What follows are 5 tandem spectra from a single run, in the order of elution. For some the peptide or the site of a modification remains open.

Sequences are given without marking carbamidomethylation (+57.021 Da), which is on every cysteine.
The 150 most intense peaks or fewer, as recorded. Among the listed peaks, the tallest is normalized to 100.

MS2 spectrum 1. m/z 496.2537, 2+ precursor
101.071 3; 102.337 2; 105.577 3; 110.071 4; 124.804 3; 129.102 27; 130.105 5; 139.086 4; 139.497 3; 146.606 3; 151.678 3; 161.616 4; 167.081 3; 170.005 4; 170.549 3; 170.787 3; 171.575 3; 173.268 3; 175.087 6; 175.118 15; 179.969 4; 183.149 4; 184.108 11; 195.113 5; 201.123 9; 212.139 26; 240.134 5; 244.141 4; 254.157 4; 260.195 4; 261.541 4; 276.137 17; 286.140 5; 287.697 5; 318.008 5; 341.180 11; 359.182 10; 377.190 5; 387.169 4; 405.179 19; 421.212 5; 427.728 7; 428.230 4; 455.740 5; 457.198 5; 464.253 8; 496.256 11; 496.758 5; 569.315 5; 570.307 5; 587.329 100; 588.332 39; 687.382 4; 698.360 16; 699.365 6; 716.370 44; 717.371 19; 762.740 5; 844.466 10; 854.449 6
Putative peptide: M(ox)KEPIW(ox)R
Reliability: 75%
Runners-up: anything else (confidence 25%)
Neutral mass: 990.493 Da
Matched peaks: 587.329 -> y4, 716.370 -> y5, 588.332 -> y4 isotope, 212.139 -> b2-CH4SO, 405.179 -> b3, 717.371 -> y5 isotope, 276.137 -> b2, 698.360 -> y5-H2O, 175.118 -> y1, 341.180 -> b3-CH4SO, 496.256 -> parent²⁺, 844.466 -> y6, 359.182 -> y2-H2O, 464.253 -> parent-CH4SO²⁺, 699.365 -> y5-H2O isotope, 569.315 -> y4-H2O, 377.190 -> y2, 570.307 -> y4-NH3, 496.758 -> parent²⁺ isotope, 387.169 -> b3-H2O

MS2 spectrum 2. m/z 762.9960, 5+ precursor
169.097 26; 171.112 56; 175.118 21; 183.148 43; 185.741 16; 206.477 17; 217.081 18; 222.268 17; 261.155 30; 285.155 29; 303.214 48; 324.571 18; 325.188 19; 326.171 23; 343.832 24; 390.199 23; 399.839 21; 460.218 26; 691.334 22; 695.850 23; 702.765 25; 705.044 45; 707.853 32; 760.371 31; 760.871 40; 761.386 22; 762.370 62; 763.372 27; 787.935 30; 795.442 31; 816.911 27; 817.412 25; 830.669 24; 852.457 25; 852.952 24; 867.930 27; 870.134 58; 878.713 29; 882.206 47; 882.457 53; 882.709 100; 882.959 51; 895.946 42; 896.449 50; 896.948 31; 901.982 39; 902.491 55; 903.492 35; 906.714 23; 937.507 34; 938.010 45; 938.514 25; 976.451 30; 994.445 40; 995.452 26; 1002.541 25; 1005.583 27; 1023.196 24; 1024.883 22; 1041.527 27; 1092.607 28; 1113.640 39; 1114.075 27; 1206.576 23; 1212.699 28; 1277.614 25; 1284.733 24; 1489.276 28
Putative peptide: IGNPLDENNHVGPLIDTHAVEQYAVALNRVVAEGGK as its M+1 isotope
Reliability: 90%
Bonds covered: 11 of 35; Protein: aldehyde dehydrogenase (NAD(+)) (Fjoh_1225, A5FKL2); Organism: Flavobacterium johnsoniae; Neutral mass: 3809.944 Da (M+1 peak); Residues the ladder does not order: I1-G2, P4-I15, D16-H18, Q22-A24, A26-A32, G34-K36
Matched peaks: 171.112 -> b2, 902.491 -> y17²⁺ isotope, 938.010 -> y18²⁺ isotope, 901.982 -> y17²⁺, 1113.640 -> y11, 937.507 -> y18²⁺, 261.155 -> y3, 787.935 -> y15²⁺, 285.155 -> b3, 1212.699 -> y12, 1114.075 -> y21²⁺, 938.514 -> y18²⁺ 2nd isotope, 852.457 -> y16²⁺, 852.952 -> y16²⁺ isotope, 390.199 -> y4

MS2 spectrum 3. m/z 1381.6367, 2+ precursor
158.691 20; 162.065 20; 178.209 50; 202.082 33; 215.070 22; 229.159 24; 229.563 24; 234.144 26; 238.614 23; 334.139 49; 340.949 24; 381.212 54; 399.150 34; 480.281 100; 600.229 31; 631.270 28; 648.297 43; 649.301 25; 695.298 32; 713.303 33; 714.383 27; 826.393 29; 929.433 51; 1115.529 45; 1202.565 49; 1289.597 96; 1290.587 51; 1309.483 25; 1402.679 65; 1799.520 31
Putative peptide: DAFSNLPADDNSLISSSVSGSW(diox)VFSK
Reliability: 35%
Runners-up: anything else (confidence 65%)
Neutral mass: 2761.259 Da
Matched peaks: 480.281 -> y4, 1289.597 -> y12, 1402.679 -> y13, 381.212 -> y3, 929.433 -> y8, 334.139 -> b3, 1202.565 -> y11, 1115.529 -> y10, 648.297 -> b6, 399.150 -> int PADD, 202.082 -> int SN, 631.270 -> b6-NH3, 234.144 -> y2, 649.301 -> b6 isotope

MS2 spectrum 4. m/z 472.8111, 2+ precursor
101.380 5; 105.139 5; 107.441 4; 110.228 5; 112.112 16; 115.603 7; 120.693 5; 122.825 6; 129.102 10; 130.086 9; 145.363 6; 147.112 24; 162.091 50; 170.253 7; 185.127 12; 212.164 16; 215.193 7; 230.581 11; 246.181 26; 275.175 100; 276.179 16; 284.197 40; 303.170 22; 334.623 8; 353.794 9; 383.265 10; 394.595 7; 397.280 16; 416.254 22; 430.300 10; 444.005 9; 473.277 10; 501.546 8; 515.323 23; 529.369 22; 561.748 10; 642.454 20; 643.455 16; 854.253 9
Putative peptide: (+26)-LYLVAIVK
Reliability: 90%
Bonds covered: 5 of 7; Protein: NADH-quinone oxidoreductase subunit I (nuoI, A5FKJ9); Organism: Flavobacterium johnsoniae; Neutral mass: 943.608 Da; Residues the ladder does not order: L1-Y2, A5-I6
Matched peaks: 275.175 -> a2, 284.197 -> int LVA, 246.181 -> y2, 147.112 -> y1, 515.323 -> b4, 529.369 -> y5, 416.254 -> b3, 303.170 -> b2, 642.454 -> y6, 112.112 -> a1, 643.455 -> y6 isotope, 397.280 -> int LVAI, 276.179 -> a2 isotope, 185.127 -> int AI, 383.265 -> int VAIV, 430.300 -> y4, 129.102 -> y1-H2O, 130.086 -> y1-NH3

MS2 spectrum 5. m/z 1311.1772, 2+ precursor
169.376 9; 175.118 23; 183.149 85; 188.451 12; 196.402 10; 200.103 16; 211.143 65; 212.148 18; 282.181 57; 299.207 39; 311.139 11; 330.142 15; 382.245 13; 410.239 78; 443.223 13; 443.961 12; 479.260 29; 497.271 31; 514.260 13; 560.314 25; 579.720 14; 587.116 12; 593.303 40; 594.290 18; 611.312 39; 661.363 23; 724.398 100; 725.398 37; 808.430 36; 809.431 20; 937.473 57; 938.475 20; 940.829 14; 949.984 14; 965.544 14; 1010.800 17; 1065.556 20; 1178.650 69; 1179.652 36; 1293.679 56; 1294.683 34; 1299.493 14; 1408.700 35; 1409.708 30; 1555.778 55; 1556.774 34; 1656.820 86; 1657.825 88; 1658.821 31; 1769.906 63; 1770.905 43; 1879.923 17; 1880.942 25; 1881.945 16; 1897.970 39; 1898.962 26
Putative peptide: (+26)-ALAQSNIQITFDDLKEFTSNAIR
Reliability: 90%
Bonds covered: 17 of 22; Protein: Trigger factor, N-terminal domain protein (Fjoh_1701, A5FJ86); Organism: Flavobacterium johnsoniae; Neutral mass: 2620.340 Da; Residues the ladder does not order: A1-L2, L14-K15, S19-I22
Matched peaks: 724.398 -> b7, 1657.825 -> y14 isotope, 1656.820 -> y14, 183.149 -> a2, 410.239 -> b4, 1178.650 -> y10, 211.143 -> b2, 1769.906 -> y15, 282.181 -> b3, 937.473 -> y8, 1293.679 -> y11, 1555.778 -> y13, 1770.905 -> y15 isotope, 593.303 -> b6-H2O, 611.312 -> b6, 1897.970 -> y16, 725.398 -> b7 isotope, 808.430 -> y7, 1179.652 -> y10 isotope, 1408.700 -> y12, 1556.774 -> y13 isotope, 1294.683 -> y11 isotope, 497.271 -> b5, 1658.821 -> y14 2nd isotope, 1409.708 -> y12 isotope, 479.260 -> b5-H2O, 1898.962 -> y16 isotope, 560.314 -> y5, 1880.942 -> y16-NH3, 661.363 -> y6, 175.118 -> y1, 809.431 -> y7 isotope, 938.475 -> y8 isotope, 594.290 -> b6-NH3, 212.148 -> b2 isotope, 1881.945 -> y16-NH3 isotope, 200.103 -> int AQ, 330.142 -> int QSN, 965.544 -> b9, 382.245 -> a4, 443.223 -> int QSNI

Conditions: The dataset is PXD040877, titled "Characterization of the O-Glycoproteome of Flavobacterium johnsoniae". Species of origin: Flavobacterium johnsoniae UW101. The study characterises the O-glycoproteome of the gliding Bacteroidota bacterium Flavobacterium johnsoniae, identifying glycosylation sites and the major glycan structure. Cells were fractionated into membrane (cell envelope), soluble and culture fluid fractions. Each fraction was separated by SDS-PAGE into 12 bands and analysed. The sample: strain: UW101; extract: SDS-PAGE gel bands, trypsin digest. Proteins were cut into peptides with trypsin. Tandem mass spectra were obtained on Orbitrap Fusion Lumos.